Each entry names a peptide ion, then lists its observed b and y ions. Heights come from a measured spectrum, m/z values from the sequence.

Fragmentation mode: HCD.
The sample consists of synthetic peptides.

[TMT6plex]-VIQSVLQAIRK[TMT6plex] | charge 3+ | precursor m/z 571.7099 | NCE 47
266.692 2 y2^2
323.234 3 y3^2
329.239 100 b1
358.753 4 y4^2
376.276 76 y1
422.782 4 y5^2
442.323 65 b2
479.324 4 y6^2
528.858 3 y7^2
532.377 6 y2
570.381 66 b3
572.374 22 y8^2
636.404 18 y9^2
645.461 4 y3
657.413 90 b4
669.427 5 b10^2
692.945 28 y10^2
716.498 9 y4
756.482 43 b5
844.557 9 y5
869.566 15 b6
957.641 16 y6
997.624 5 b7
1056.709 6 y7
1068.661 4 b8
1143.741 18 y8
1181.745 2 b9
1271.800 12 y9
1384.884 9 y10

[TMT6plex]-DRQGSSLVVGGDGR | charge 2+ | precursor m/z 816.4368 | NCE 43
175.119 28 y1
232.140 100 y2
345.197 15 b1
404.189 2 y4
461.210 8 y5
487.267 12 b7^2
501.298 7 b2
536.801 10 b8^2
560.279 4 y6
586.335 2 b9^2
629.357 2 b3
644.342 13 y13^2
659.347 3 y7
700.870 2 b12^2
729.381 2 b13^2
772.431 3 y8
859.463 2 y9
860.442 3 b6
946.495 3 y10
973.526 5 b7
1003.517 5 y11
1072.595 4 b8
1131.575 4 y12
1400.733 4 b12

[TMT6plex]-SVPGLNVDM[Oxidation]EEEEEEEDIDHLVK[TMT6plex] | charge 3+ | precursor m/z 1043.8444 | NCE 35
317.202 48 b1
363.247 18 y4^2
376.276 75 y1
416.271 100 b2
420.761 4 y5^2
475.344 71 y2
477.303 2 y6^2
513.323 5 b3
534.816 6 y7^2
570.345 18 b4
588.428 53 y3
599.337 4 y8^2
663.859 5 y9^2
683.429 29 b5
725.487 46 y4
728.380 6 y10^2
792.901 4 y11^2
797.472 40 b6
840.514 30 y5
857.423 2 y12^2
896.540 24 b7
921.944 2 y13^2
953.598 11 y6
1011.567 31 b8
1068.625 11 y7
1158.603 5 b9
1197.668 11 y8
1287.645 4 b10
1326.710 14 y9
1357.631 2 y21^2
1416.688 3 b11
1455.753 9 y10
1584.795 5 y11
1713.838 4 y12